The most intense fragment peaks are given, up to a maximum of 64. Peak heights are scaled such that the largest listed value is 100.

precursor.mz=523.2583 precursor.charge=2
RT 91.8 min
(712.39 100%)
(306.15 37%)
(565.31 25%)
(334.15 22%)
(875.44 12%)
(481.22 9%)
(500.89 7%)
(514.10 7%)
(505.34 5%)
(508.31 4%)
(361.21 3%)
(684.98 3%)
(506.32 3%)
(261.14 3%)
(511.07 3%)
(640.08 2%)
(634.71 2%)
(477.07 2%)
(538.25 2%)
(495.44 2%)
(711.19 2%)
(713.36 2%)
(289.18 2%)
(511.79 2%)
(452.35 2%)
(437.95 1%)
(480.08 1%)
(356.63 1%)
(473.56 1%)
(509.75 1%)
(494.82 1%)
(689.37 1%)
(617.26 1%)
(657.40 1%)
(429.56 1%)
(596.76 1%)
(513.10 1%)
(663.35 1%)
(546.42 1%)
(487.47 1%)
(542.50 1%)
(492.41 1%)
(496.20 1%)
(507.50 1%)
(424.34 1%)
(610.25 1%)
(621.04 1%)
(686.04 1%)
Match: [Carbamidomethyl]-IYFGFADR
Match confidence: good
Modified residues: carbamidomethylation on the N-terminus; Elemental formula: C50H68N12O13; Share of listed intensity explained: 74%; Backbone bonds with an ion: 5 of 7; Protein: Signal transduction protein TRAP (traP, Q7A2Q4); Taxon: Staphylococcus aureus; Observed mass: 1044.502 Da
Peaks accounted for:
a2	306.15
b2	334.15
y3	361.21
b3	481.22
y4	508.31
y5	565.31
y6	712.39
y6 iso1	713.36
y7	875.44

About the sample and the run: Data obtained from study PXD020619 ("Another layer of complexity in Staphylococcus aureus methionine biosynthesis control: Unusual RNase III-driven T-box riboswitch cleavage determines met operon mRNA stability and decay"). Source species: Staphylococcus aureus subsp. aureus str. Newman. Recorded for this sample: strain: Newman; material: cells; medium: chemically defined medium without methionine; treatment: methionine addition after methionine deprivation; dose: 10 mM methionine; time: 60 min after methionine addition; method: Orbitrap Elite, label-free. Proteins were proteolysed with trypsin. Fragmentation method: CID. Fragments were measured at unit resolution, so match them within 0.5 m/z.